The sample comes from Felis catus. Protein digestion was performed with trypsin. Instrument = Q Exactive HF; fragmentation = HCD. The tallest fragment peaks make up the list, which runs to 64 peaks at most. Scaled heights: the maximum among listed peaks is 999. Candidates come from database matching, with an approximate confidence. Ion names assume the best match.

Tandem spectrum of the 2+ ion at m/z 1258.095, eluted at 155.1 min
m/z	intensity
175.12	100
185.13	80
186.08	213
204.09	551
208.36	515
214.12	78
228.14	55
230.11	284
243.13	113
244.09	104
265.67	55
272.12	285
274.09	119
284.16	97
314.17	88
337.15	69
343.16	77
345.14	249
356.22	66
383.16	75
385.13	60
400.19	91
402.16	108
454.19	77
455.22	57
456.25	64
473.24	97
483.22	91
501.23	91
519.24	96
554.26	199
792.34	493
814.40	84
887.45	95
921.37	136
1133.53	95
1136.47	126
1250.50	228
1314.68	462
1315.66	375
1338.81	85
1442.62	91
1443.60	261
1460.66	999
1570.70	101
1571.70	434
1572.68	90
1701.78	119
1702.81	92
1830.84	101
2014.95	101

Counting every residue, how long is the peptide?
Its length is 23 residues.

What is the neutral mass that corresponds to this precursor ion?
First m/z − 1.00728, then × 2: 2514.175 Da.

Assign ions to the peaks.
519.24: y4; 792.34: y7 +GTD; 921.37: y8 +E; 1136.47: y10 +SQ; 1250.50: y11 +N; 1460.66: y13 +PL; 1701.78: y15 +IQ; 1830.84: y16 +E; 2014.95: y18 +AL; 230.11: b2 +TQ; 345.14: b3 +D; 402.16: b4 +G; 501.23: b5 +V; 814.40: b8 +ALE; 1442.62: y13-H2O; 1443.60: y13-NH3; 1570.70: y14-H2O; 1571.70: y14-NH3; 385.13: b4-NH3; 483.22: b5-H2O; 554.26: b6-H2O; 473.24: a5; 185.13: internal AL; 228.14: internal LN; 243.13: internal LE; 244.09: internal QD; 272.12: internal DGV; 314.17: internal ALE; 343.16: internal DGVA; 356.22: internal LEI

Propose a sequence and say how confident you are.
TQDGVALEIQPLNSQEGTDNEEK - 99%